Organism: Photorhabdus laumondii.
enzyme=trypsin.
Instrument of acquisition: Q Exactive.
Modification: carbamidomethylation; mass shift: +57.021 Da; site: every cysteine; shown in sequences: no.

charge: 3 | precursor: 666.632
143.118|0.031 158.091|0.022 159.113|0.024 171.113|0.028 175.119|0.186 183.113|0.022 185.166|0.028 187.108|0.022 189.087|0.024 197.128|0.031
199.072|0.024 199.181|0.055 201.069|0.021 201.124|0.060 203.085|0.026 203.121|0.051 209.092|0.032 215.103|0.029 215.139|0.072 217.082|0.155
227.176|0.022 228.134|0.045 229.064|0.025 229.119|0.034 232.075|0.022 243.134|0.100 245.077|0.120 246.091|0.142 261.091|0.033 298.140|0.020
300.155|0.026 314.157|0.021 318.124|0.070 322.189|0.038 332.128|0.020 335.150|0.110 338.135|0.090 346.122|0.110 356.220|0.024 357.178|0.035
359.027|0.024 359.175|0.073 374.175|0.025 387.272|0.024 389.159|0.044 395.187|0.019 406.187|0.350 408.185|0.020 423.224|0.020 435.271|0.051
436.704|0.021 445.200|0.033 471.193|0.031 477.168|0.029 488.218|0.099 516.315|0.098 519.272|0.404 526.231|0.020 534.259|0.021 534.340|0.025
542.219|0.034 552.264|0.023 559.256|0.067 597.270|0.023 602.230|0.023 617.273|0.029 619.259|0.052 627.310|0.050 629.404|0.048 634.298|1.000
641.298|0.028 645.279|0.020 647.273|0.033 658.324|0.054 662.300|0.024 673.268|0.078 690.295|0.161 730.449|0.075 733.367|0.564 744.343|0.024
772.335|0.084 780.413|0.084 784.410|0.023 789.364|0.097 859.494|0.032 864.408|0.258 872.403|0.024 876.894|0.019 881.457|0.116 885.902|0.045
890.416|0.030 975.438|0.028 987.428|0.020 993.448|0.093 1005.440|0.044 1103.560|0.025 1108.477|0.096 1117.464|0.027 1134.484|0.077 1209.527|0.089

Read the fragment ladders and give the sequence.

The precursor at m/z 666.632, charge 3+, has a neutral mass of 1996.874 Da.

y ions: C-terminus first, starting mass water plus a proton (19.018):
y1 175.119: +156.101 = R
y2 335.150: +160.031 = C(+57.02)
y3 406.187: +71.037 = A
y4 519.272: +113.085 = L/I
y5 634.298: +115.026 = D
y6 733.367: +99.069 = V
y7 864.408: +131.041 = M
y8 993.448: +129.040 = E
y9 1108.477: +115.029 = D
y10 1209.527: +101.050 = T
Difference between MH+ and the last y ion: 788.35 = unidentified residues

For the b series, read from the N-terminus and start from a proton (1.007):
b2 246.091: +245.084 = a gap that fits M + N (order open)
b3 359.175: +113.084 = L/I
b4 488.218: +129.043 = E
b5 619.259: +131.041 = M
b6 690.295: +71.036 = A
b7 789.364: +99.069 = V
b8 890.416: +101.052 = T
b9 1005.440: +115.024 = D
b10 1134.484: +129.044 = E

Partial sequence: <245.084>LEMAVTDEMVDLACR. Leu and Ile weigh the same, so both are written L.

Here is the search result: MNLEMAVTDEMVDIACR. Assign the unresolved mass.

245.084 Da is MN, whose residues add up to 245.083.
The peptide's calculated mass is 1996.873 Da.

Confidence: 99%
Interpreted peaks:
634.298: y5
733.367: y6
519.272: y4
406.187: y3
864.408: y7
175.119: y1
690.295: b6
217.082: int(TD)
246.091: b2
245.077: int(DE)
335.150: y2
346.122: int(TDE)
243.134: int(LE)
488.218: b4
789.364: b7
1108.477: y9
993.448: y8
1209.527: y10
772.335: b7-NH3
673.268: b6-NH3
1134.484: b10
359.175: b3
215.139: int(LE-CO)
318.124: y2-NH3
201.124: int(VT)
619.259: b5
228.134: int(NL)
389.159: y3-NH3
1005.440: b9
357.178: int(NLE)
229.119: int(DI)
445.200: int(VTDE)
261.091: int(EM)
471.193: b4-NH3
143.118: int(AV-CO)
890.416: b8
215.103: int(VD)
617.273: y5-NH3
477.168: int(TDEM)
975.438: y8-H2O
171.113: int(AV)
1117.464: b10-NH3
203.085: int(MA)
300.155: int(DIA)
229.064: b2-NH3
374.175: int(LEM)
189.087: int(TD-CO)
872.403: b8-H2O
199.072: int(TD-H2O)
662.300: a6
602.230: b5-NH3
232.075: int(AC)
158.091: y1-NH3
187.108: int(VD-CO)
183.113: int(VT-H2O)
332.128: int(EMA)
987.428: b9-H2O